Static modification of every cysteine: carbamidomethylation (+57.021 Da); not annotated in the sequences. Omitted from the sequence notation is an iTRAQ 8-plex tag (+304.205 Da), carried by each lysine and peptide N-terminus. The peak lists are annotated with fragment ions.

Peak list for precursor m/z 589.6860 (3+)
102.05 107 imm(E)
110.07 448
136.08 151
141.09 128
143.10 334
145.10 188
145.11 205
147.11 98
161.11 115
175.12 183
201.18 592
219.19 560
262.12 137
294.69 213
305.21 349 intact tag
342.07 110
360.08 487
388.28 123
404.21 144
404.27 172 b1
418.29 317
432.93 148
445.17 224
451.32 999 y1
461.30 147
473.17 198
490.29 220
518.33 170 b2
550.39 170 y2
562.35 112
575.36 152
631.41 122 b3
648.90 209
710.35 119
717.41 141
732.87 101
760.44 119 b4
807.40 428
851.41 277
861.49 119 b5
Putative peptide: VNLETLNEVK
Certainty: secure
Modifications: only the fixed ones
Formula: C64[13C]14H135N19[15N]2O24
Monoisotopic mass: 1766.0399 Da
Intensity explained: 25%
Cleavages seen: 7 of 9
Neutral mass: 1766.036 Da
Order taken from the database: L6-E8

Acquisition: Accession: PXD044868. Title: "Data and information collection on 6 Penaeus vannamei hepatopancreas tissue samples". The biological material was derived from Penaeus vannamei. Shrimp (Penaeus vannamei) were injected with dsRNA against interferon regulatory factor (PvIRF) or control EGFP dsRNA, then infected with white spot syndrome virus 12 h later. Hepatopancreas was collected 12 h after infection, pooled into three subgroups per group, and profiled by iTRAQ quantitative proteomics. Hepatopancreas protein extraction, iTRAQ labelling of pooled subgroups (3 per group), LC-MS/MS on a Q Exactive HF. Sample conditions: material: hepatopancreas; treatment: white spot syndrome virus infection; time: 12 h post infection. Enzyme: trypsin. Mass spectrometer used: Q Exactive HF.